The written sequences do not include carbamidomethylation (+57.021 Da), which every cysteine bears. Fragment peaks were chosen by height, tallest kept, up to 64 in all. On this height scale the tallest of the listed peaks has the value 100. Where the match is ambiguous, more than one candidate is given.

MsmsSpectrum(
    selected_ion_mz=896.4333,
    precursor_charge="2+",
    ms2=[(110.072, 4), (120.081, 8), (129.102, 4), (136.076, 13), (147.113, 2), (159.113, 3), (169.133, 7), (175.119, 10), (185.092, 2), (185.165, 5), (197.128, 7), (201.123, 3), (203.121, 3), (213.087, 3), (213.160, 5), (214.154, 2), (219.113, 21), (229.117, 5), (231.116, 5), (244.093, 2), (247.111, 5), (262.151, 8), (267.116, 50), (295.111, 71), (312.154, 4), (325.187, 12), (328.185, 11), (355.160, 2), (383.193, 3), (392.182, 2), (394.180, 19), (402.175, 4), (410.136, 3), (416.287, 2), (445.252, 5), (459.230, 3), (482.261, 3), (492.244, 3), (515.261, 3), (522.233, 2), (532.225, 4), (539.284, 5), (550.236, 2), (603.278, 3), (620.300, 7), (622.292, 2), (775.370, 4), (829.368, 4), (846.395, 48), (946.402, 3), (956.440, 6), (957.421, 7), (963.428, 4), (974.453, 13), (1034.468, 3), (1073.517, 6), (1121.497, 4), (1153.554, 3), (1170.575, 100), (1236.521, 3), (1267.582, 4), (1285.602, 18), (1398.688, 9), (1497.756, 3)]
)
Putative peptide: YMVLDPVQPEQTESR
ID confidence: secure
PTMs: none | Molecular formula: C77H122N20O27S | Calculated mass: 1790.8509 Da | Error: +0.6 ppm | Share of listed intensity explained: 81% | Bond coverage: 11 of 14 | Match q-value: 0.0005
Annotation: 136.08 immonium Y | 169.13 PV-CO internal | 175.12 y_1 | 185.09 DP-CO internal | 185.17 VL-CO internal | 197.13 PV internal | 201.12 LD-CO internal | 203.12 MV-CO internal | 213.09 DP internal | 213.16 VL internal | 229.12 LD internal | 231.12 MV internal | 262.15 y_2 | 267.12 a_2 | 295.11 b_2 | 312.15 DPV internal | 325.19 PVQ internal | 328.19 VLD internal | 355.16 QPE internal | 394.18 b_3 | 459.23 MVLD internal | 492.24 y_4 | 603.28 y_5-NH3 | 620.30 y_5 | 622.29 b_5 | 829.37 y_7-NH3 | 846.40 y_7 | 956.44 y_8-H2O | 957.42 y_8-NH3 | 974.45 y_8 | 1073.52 y_9 | 1153.55 y_10-NH3 | 1170.58 y_10 | 1267.58 y_11-H2O | 1285.60 y_11 | 1398.69 y_12 | 1497.76 y_13

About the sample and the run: Species in the dataset: Spodoptera frugiperda and Trichoplusia ni. The proteins had been digested by trypsin. Note that fragments of known charge are reported as if singly charged.